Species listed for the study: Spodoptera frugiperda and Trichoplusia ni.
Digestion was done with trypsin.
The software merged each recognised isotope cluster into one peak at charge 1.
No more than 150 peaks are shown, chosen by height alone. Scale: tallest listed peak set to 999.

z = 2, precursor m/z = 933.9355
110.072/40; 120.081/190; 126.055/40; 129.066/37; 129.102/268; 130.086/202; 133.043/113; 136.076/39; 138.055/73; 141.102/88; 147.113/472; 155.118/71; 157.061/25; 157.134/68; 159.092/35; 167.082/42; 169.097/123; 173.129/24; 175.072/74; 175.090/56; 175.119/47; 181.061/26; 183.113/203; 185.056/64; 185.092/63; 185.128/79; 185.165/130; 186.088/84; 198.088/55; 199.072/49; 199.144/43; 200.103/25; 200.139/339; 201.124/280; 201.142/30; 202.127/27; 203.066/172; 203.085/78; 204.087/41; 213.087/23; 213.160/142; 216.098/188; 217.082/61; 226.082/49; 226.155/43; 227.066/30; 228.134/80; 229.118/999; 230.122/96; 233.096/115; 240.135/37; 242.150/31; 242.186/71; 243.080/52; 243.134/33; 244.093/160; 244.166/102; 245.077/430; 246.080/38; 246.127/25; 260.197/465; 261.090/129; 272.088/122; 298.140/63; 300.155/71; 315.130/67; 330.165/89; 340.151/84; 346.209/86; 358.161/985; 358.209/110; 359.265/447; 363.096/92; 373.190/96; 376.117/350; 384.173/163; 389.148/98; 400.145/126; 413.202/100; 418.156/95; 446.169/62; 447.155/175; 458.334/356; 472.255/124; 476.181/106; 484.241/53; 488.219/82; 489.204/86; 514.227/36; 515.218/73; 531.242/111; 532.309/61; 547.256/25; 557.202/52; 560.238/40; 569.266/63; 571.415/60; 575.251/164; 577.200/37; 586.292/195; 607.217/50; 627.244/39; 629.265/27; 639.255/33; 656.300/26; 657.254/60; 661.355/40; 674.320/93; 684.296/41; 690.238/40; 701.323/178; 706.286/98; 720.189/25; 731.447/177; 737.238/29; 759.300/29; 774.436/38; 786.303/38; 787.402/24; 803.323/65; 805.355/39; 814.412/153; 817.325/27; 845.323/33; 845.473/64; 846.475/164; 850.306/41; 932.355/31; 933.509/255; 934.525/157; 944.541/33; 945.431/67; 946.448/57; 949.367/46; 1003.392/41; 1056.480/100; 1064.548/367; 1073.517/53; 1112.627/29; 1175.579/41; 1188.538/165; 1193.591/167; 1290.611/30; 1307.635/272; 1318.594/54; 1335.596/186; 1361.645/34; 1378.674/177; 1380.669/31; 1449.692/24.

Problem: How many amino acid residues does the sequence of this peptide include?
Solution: The peptide is 16 residues long.

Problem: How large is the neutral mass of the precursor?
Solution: Mass (neutral) 1865.856 Da, computed as (m/z − 1.00728) × 2.

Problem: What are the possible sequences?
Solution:
- LDEMANEMSDC[+57.0215]IVVLK: 99%

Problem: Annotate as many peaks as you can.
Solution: y(1) (147.113) | y(2) (260.197) | y(3) (359.265) | y(4) (458.334) | y(5) (571.415) | y(6) (731.447) | y(7) (846.475) | y(9) (1064.548) | y(10) (1193.591) | y(11) (1307.635) | y(12) (1378.674) | b(2) (229.118) | b(3) (358.161) | b(4) (489.204) | b(5) (560.238) | b(7) (803.323) | y(1)-H2O (129.102) | y(1)-NH3 (130.086) | y(2)-H2O (242.186) | y(10)-H2O (1175.579) | y(11)-NH3 (1290.611) | y(12)-NH3 (1361.645) | b(3)-H2O (340.151) | b(6)-NH3 (657.254) | b(7)-NH3 (786.303) | b(9)-H2O (1003.392) | a(2) (201.124) | a(3) (330.165) | internal-SD-CO (175.072) | internal-MA-CO (175.090) | internal-SD-H2O (185.056) | internal-IV-CO (185.165) | internal-AN (186.088) | internal-VV (199.144) | internal-SD (203.066) | internal-MA (203.085) | internal-IV (213.160) | internal-NE-CO (216.098) | internal-DE-CO (217.082) | internal-NE-H2O (226.082) | internal-DE-H2O (227.066) | internal-EM-CO (233.096) | internal-EM-H2O (243.080) | internal-NE (244.093) | internal-DE (245.077) | internal-EM (261.090) | internal-ANE (315.130) | internal-SDC[+57.0215] (363.096) | internal-C[+57.0215]IV (373.190) | internal-DEM (376.117) | internal-DC[+57.0215]I (389.148) | internal-EMAN (446.169) | internal-DEMA (447.155) | internal-C[+57.0215]IVV (472.255) | internal-SDC[+57.0215]I (476.181) | internal-DC[+57.0215]IV (488.219) | immonium C(cam) (133.043) | a(2) M+1 (202.127) | b(2) M+1 (230.122) | internal-DE M+1 (246.080)

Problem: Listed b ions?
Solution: b2, b3, b4, b5 and b7.